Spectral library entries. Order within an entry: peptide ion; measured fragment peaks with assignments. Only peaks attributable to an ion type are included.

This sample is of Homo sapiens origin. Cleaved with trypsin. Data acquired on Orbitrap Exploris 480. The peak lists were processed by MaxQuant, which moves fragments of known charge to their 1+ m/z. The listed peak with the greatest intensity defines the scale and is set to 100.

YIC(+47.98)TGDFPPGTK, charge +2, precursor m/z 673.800
[248.160:3] = y2+
[249.160:65] = a2+
[252.134:2] = internal-PPG
[277.155:23] = b2+
[305.182:5] = y3+
[320.124:2] = internal-GDF
[353.181:3] = internal-PPGT
[384.225:2] = y4-H2O+
[402.235:24] = y4+
[425.097:5] = internal-C(+47.98)TGD
[481.276:11] = y5-H2O+
[499.287:100] = y5+
[529.197:6] = b4+
[628.346:2] = y6-H2O+
[646.356:28] = y6+
[701.245:9] = b6+
[761.380:4] = y7+
[800.394:2] = y8-H2O+
[818.404:29] = y8+
[901.441:2] = y9-H2O+
[919.452:14] = y9+
[1052.436:2] = y10-H2O+
[1070.447:5] = y10+
Probability correct: 90%

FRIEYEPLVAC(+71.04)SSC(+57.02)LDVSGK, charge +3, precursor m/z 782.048
[183.149:14] = internal-PL-CO
[204.134:16] = y2+
[211.144:14] = internal-PL
[218.096:14] = internal-AC(+71.04)-CO
[227.103:8] = internal-EP
[246.091:9] = internal-AC(+71.04)
[291.166:46] = y3+
[310.213:7] = internal-PLV
[389.149:8] = internal-C(+57.02)LD
[390.235:19] = y4+
[419.708:11] = b6++
[468.234:48] = b7++
[505.262:21] = y5+
[524.777:10] = b8++
[546.303:11] = b4+
[563.747:11] = y10++
[574.312:9] = b9++
[618.346:15] = y6+
[709.366:13] = b5+
[778.375:14] = y7+
[810.414:9] = a6+
[838.409:95] = b6+
[865.408:35] = y8+
[952.440:52] = y9+
[1020.552:31] = a8+
[1048.546:100] = b8+
[1119.619:12] = a9+
[1120.626:14] = a9+ isotope
[1126.486:33] = y10+
[1147.614:30] = b9+
[1190.656:10] = a10+
[1197.523:47] = y11+
[1218.653:31] = b10+
[1296.594:12] = y12+
Probability correct: 90%